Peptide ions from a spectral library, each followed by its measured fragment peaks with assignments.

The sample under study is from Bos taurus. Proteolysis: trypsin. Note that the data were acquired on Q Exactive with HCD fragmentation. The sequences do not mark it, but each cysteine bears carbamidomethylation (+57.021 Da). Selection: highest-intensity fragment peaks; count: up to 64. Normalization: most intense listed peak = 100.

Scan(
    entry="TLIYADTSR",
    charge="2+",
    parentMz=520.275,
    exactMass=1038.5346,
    mass=np.array([187.14, 712.33, 825.41, 549.28, 215.14, 696.36, 363.20, 258.14, 147.11, 767.39, 865.35, 383.66, 276.16, 631.25, 225.10, 462.26, 181.10, 1045.49, 690.81, 249.16, 147.04, 478.23, 930.46, 340.12, 451.16, 794.31, 591.78, 316.12, 614.22, 328.22, 240.13, 175.12, 216.00, 617.33, 635.29, 829.30, 375.23, 419.18, 145.10, 868.49, 685.26, 702.28, 1046.48, 277.16, 375.15, 362.69, 292.13, 724.37, 199.18, 207.11, 183.15, 256.13, 574.23, 185.16, 216.02, 583.36, 191.12, 304.13, 173.09, 690.32, 714.32, 586.23, 143.12, 159.11]),
    abundance=np.array([100, 96, 76, 63, 63, 30, 20, 20, 19, 17, 17, 17, 16, 15, 15, 15, 15, 14, 14, 12, 12, 11, 10, 10, 10, 9, 9, 8, 8, 7, 7, 7, 7, 7, 7, 7, 7, 7, 7, 7, 7, 6, 6, 6, 6, 6, 6, 5, 5, 5, 5, 5, 5, 5, 5, 4, 4, 4, 4, 4, 4, 4, 4, 4]),
    ann=["a2", "y6", "y7", "", "b2", "", "y3", "", "", "", "", "", "", "", "", "", "", "", "", "internal-IY-CO", "", "y4", "", "", "", "", "", "", "", "b3", "", "y1", "", "", "", "", "", "", "", "", "", "", "", "internal-IY", "", "", "", "", "", "", "", "", "", "", "", "", "", "", "", "", "", "", "", ""]
)
Assignment confidence: fairly high

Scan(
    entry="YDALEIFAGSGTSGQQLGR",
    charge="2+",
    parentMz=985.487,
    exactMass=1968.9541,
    mass=np.array([1047.52, 1265.63, 1118.55, 303.99, 592.26, 903.46, 350.14, 1378.71, 232.14, 990.49, 846.44, 916.42, 1507.74, 279.10, 300.15, 1267.62, 463.22, 658.36, 690.22, 1106.56, 243.13, 852.42, 1462.18, 244.17, 265.74, 429.20, 272.17, 314.17, 861.44, 560.99, 175.12, 345.22, 782.88, 705.35, 479.18, 855.86, 487.22, 147.11, 576.27, 408.14]),
    abundance=np.array([100, 97, 65, 47, 34, 33, 33, 26, 25, 24, 20, 20, 19, 16, 16, 15, 15, 14, 14, 13, 13, 13, 13, 12, 12, 12, 12, 12, 12, 11, 11, 11, 11, 11, 11, 10, 10, 10, 10, 10]),
    ann=["y11", "y13", "y12", "", "b5", "y9", "b3", "y14", "y2", "y10", "y8", "", "y15", "b2", "internal-DAL", "", "b4", "y6", "", "", "internal-LE", "b7", "", "", "", "internal-DALE", "", "internal-ALE", "", "", "y1", "y3", "", "b6", "", "", "", "", "", ""]
)
Assignment confidence: high

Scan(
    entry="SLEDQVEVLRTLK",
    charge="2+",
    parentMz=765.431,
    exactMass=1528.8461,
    mass=np.array([777.39, 921.45, 1019.57, 858.54, 233.16, 173.13, 1199.67, 1123.54, 201.12, 1200.69, 1022.49, 147.11, 735.42, 303.99, 261.16, 235.11, 263.10, 957.61, 665.87, 630.43, 665.37, 864.42, 228.13, 1270.63, 584.37, 244.09, 1018.53, 1183.62, 845.51, 331.11, 215.14, 729.50, 1201.72, 1108.53, 410.17, 185.09, 260.20, 183.11, 1044.52, 445.20, 948.54, 1037.49, 756.88, 658.82, 1144.59, 1085.67, 1179.56, 330.17, 341.15, 689.34, 249.12, 1329.72, 517.34, 592.34, 200.14, 244.16, 573.25, 747.38, 831.36, 211.11, 335.19, 216.10, 325.19, 720.30]),
    abundance=np.array([100, 100, 83, 81, 79, 78, 74, 71, 70, 68, 67, 59, 56, 55, 52, 50, 45, 40, 35, 33, 31, 30, 29, 29, 29, 25, 24, 24, 24, 24, 23, 22, 22, 22, 22, 21, 21, 21, 20, 20, 20, 19, 19, 19, 18, 18, 17, 17, 17, 16, 16, 16, 15, 15, 15, 14, 14, 14, 14, 14, 13, 13, 13, 13]),
    ann=["", "", "", "y7", "", "a2", "", "", "b2", "y10", "", "y1", "", "", "", "", "", "y8", "y11++ 13C", "y5", "y11++", "", "", "", "", "", "", "", "", "", "", "y6", "", "", "", "", "y2", "b2-H2O", "", "b4", "", "", "", "", "", "y9", "", "b3", "", "", "", "y11", "y4", "y10-NH3++", "", "", "b5", "", "", "", "", "", "", ""]
)
Assignment confidence: high

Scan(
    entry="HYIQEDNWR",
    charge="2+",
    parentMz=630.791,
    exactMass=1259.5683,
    mass=np.array([909.37, 960.45, 239.11, 972.52, 1022.45, 715.41, 301.13, 289.16, 752.83, 844.45, 273.13, 175.12, 1123.51, 289.10, 178.06, 847.37, 1009.47, 251.15, 145.10, 621.79, 173.09, 352.20, 223.16, 580.26, 717.31, 288.20, 551.26, 475.24, 849.43, 752.33, 195.09, 955.49, 396.20, 401.29, 181.06, 1008.47, 147.11, 155.08, 852.35, 530.33, 213.03, 272.07, 417.15, 303.98, 716.81, 371.19, 622.78, 226.12, 1049.55, 658.39, 260.20, 400.13, 222.09, 271.09, 414.21, 595.28, 1083.54, 167.09, 198.09, 185.16, 242.15, 613.26, 244.16, 482.20]),
    abundance=np.array([100, 94, 84, 82, 78, 72, 72, 66, 60, 53, 52, 50, 50, 43, 40, 37, 37, 34, 34, 33, 31, 31, 28, 27, 27, 25, 22, 20, 19, 19, 18, 18, 18, 17, 16, 16, 15, 15, 14, 14, 14, 14, 14, 13, 12, 12, 12, 11, 11, 11, 11, 11, 11, 11, 11, 10, 10, 9, 9, 9, 9, 9, 9, 9]),
    ann=["", "y7", "", "", "", "", "b2", "", "", "", "a2", "y1", "y8", "", "", "y6", "", "", "", "", "", "", "", "", "", "", "", "y3", "", "", "", "", "b3-H2O", "", "", "", "", "", "", "", "", "", "", "", "", "internal-IQE", "", "", "", "", "", "", "", "", "b3", "", "", "", "", "", "", "", "", ""]
)
Assignment confidence: high

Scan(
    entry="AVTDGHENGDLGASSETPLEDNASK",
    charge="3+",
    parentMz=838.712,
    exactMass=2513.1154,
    mass=np.array([702.86, 873.43, 654.33, 1307.66, 746.38, 974.48, 829.89, 854.47, 829.40, 1210.61, 998.54, 1206.58, 185.09, 437.22, 672.32, 996.41, 508.22, 288.20, 1166.51, 1237.54, 663.29, 470.21, 157.10, 1190.55, 607.29, 303.98, 583.76, 999.53, 254.11, 369.17, 1207.56, 1109.48, 534.25, 707.83, 1404.71, 514.30, 1168.55, 1405.68, 653.78, 1309.64, 678.31, 1277.58, 1103.51, 419.22, 821.37, 619.27, 776.36, 737.36, 407.19, 442.22, 574.75, 1491.73, 216.78, 605.80, 1069.50, 171.11, 997.40, 143.12, 348.19, 216.80, 1238.53, 766.36, 272.12, 1169.58]),
    abundance=np.array([100, 32, 27, 15, 15, 12, 11, 10, 9, 9, 9, 9, 8, 8, 8, 7, 6, 6, 6, 6, 6, 6, 5, 5, 5, 5, 5, 5, 5, 5, 5, 4, 4, 4, 4, 4, 4, 4, 4, 4, 4, 4, 4, 3, 3, 3, 3, 3, 3, 3, 3, 3, 3, 3, 3, 3, 3, 3, 3, 3, 3, 3, 3, 3]),
    ann=["", "y8", "", "", "", "y9", "", "", "", "", "", "", "", "y8++", "", "b10", "", "", "b12", "b13", "y6", "", "", "y11", "", "", "b12++", "", "", "b4-H2O", "", "b11", "y5", "", "", "", "", "", "b14-H2O++", "", "", "y12", "y10", "y4", "b17++", "b13++", "y7", "", "", "", "b12-H2O++", "", "", "", "", "b2", "", "a2", "", "", "", "", "", ""]
)
Assignment confidence: high

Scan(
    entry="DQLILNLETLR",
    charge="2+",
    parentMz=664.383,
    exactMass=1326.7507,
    mass=np.array([537.31, 215.68, 244.09, 858.51, 357.18, 269.16, 971.59, 707.42, 303.99, 745.42, 440.26, 1084.66, 423.06, 300.12, 173.13, 1027.47, 808.46, 183.15, 272.17, 175.12, 914.40, 141.10, 249.16, 147.11, 201.12, 159.09, 331.19, 767.33, 199.18, 1085.69, 395.06, 1070.48, 227.17, 185.16, 229.12, 227.07, 425.05, 263.10, 631.38, 277.12, 1039.56, 249.13, 187.15, 470.26, 300.17, 159.08, 537.23, 207.11, 243.13, 370.69, 277.16, 571.27, 175.75, 228.13, 234.16, 215.14, 155.08]),
    abundance=np.array([100, 80, 56, 53, 37, 35, 28, 26, 22, 21, 19, 17, 17, 16, 15, 15, 13, 13, 12, 12, 12, 12, 11, 11, 11, 10, 10, 9, 9, 9, 8, 8, 8, 8, 8, 8, 7, 7, 7, 7, 7, 7, 7, 7, 7, 6, 6, 6, 6, 6, 6, 6, 6, 5, 5, 5, 5]),
    ann=["", "", "b2", "y7", "b3", "", "y8", "", "", "y6", "", "y9", "", "", "", "", "", "", "", "y1", "", "", "", "", "", "", "", "", "", "", "", "", "", "", "", "b2-NH3", "", "", "y5", "", "", "", "", "b4", "", "", "", "", "", "", "", "", "", "", "", "", ""]
)
Assignment confidence: high